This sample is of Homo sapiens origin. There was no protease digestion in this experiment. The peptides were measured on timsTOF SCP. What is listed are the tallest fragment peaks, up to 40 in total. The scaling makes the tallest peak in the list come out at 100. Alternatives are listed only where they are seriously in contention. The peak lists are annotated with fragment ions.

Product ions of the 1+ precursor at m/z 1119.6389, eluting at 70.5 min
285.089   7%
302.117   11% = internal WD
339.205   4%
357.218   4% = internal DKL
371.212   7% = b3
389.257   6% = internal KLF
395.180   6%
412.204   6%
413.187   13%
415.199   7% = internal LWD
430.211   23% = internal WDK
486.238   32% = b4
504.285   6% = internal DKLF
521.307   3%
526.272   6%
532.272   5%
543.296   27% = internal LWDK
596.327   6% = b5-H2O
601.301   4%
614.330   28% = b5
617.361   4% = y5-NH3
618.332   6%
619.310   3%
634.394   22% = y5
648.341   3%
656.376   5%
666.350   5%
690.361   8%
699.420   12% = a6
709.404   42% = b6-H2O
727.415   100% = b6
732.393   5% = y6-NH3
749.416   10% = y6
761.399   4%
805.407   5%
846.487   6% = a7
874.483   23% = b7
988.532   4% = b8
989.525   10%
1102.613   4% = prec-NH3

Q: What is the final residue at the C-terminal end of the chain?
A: L/I, that is, leucine or isoleucine.

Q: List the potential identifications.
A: ALWDKLFNL
Confidence: very strong, 99%
Lower-ranked matches: n/a